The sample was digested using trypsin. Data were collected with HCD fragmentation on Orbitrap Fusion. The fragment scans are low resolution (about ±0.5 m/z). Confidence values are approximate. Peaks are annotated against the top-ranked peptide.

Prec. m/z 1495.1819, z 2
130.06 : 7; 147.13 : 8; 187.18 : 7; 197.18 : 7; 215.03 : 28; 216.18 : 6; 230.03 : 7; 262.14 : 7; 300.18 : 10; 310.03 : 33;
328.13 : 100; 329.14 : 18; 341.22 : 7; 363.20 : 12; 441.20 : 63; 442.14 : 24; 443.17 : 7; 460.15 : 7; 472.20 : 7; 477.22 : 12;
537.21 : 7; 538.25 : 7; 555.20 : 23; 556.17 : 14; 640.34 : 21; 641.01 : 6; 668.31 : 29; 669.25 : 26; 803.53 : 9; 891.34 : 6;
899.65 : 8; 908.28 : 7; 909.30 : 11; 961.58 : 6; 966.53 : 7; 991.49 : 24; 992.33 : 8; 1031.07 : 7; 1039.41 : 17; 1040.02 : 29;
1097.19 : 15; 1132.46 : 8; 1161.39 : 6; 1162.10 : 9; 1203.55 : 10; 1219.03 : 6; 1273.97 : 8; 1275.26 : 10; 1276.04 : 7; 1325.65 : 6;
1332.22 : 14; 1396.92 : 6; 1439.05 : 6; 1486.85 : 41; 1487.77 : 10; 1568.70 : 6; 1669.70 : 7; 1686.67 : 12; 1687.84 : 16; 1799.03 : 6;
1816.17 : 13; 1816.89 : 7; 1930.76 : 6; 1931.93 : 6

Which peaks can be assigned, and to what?
147.13	y1+
262.14	y2+
363.20	y3+
477.22	y4+
991.49	y8+
1203.55	y10+
1686.67	y14+
908.28	y15++
1930.76	y16+
1039.41	y17++
1097.19	y18++
1161.39	y19++
1275.26	y21++
215.03	b2+
328.13	b3+
441.20	b4+
555.20	b5+
668.31	b6+
130.06	y1-NH3+
460.15	y4-NH3+
1669.70	y14-NH3+
197.18	b2-H2O+
310.03	b3-H2O+
537.21	b5-H2O+
187.18	a2+
300.18	a3+
640.34	a6+ or y5+
442.14	b4+ iso1
992.33	y8+ iso1
1931.93	y16+ iso1

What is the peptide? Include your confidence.
[+42.0106]-ATLLNLEDFDEPETRPDTSYYNTDK
Certainty: high, 99%

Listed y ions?
y1, y2, y3, y4, y8, y10, y14, y15, y16, y17, y18, y19 and y21.

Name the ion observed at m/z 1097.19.
At m/z 1097.19 the ion is y18++, which denotes the last 18 residues (DFDEPETRPDTSYYNTDK), charge 2+.

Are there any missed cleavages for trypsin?
Count: 0.

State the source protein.
ATP-dependent 6-phosphofructokinase (pfkm.S, Q6DD69), residues 2 to 26.